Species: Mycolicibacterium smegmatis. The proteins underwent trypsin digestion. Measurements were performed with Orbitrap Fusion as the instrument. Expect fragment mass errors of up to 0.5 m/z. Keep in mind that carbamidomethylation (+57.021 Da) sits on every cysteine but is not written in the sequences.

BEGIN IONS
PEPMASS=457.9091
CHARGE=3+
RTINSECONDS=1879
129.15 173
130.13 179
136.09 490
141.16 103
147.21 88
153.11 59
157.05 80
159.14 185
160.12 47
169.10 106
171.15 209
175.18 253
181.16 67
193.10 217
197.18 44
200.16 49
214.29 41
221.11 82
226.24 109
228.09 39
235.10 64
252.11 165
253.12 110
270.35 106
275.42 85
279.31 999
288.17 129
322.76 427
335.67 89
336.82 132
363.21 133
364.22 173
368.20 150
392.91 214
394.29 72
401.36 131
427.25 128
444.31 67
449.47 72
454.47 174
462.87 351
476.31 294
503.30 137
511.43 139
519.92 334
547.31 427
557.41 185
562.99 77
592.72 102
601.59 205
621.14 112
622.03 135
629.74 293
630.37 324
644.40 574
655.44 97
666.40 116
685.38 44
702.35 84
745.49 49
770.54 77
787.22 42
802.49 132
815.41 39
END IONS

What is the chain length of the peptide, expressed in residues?
Peptide length = 11 residues.

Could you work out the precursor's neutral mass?
1370.705 Da, which is the difference m/z − 1.00728 multiplied by 3.

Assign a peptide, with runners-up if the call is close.
LGYNHDDLRLR
Estimated confidence: confident, 99%

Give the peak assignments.
279.31 is y4(2+), 136.09 is Imm-Y, 462.87 is y7(2+), 519.92 is y8(2+), 629.74 is y10(2+), 175.18 is y1, 171.15 is b2, 601.59 is y9(2+), 557.41 is y4, 336.82 is y5(2+), 288.17 is y2, 157.05 is y1-18, 770.54 is y6-17, 394.29 is y6(2+), 444.31 is y3, 153.11 is b2-18, 815.41 is b7

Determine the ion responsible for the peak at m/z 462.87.
The peak at m/z 462.87 is assigned to y7(2+), which represents the last 7 residues (HDDLRLR), charge 2+.